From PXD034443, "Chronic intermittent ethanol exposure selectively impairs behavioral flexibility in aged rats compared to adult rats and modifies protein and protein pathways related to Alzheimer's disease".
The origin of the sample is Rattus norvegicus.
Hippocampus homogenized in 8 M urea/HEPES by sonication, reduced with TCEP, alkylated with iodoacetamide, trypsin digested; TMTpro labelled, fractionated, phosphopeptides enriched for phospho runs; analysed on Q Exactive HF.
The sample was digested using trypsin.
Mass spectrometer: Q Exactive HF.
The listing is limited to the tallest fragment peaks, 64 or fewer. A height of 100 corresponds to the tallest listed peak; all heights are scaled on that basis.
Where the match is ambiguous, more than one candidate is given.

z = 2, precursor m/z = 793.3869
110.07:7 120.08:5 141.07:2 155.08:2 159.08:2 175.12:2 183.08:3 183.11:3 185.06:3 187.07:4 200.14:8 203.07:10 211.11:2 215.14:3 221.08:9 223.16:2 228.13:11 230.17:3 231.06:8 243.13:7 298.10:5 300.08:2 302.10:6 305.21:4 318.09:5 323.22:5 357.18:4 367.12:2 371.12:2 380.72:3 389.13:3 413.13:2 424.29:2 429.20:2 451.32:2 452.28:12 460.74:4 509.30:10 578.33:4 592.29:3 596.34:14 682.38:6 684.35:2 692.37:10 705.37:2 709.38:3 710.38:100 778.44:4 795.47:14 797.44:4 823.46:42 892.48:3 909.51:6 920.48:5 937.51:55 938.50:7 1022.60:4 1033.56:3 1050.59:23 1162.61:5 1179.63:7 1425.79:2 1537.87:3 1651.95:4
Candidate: [+304.2071]-FGSNINLEADDS [0.99]
Modifications: a TMTpro tag on the N-terminus
Chemical formula: C61[13C]7H105N15[15N]2O26
Theoretical neutral mass: 1584.7592 Da
Neutral mass: 1584.759 Da
Labelled peaks:
120.08,imm F
159.08,AD-CO internal
187.07,AD internal
200.14,NI-CO internal
203.07,y_2-H2O+
215.14,LE-CO internal
221.08,y_2+
228.13,NI internal
231.06,DD internal
243.13,LE internal
302.10,ADD internal
305.21,intact tag
318.09,y_3-H2O+
357.18,NLE internal
389.13,y_4-H2O+
424.29,a_1+
452.28,b_1+
509.30,b_2+
578.33,b_3-H2O+
596.34,b_3+
682.38,a_4+
692.37,b_4-H2O+
710.38,b_4+
795.47,a_5+
823.46,b_5+
909.51,a_6+
920.48,b_6-NH3+
937.51,b_6+
1022.60,a_7+
1033.56,b_7-NH3+
1050.59,b_7+
1162.61,b_8-NH3+
1179.63,b_8+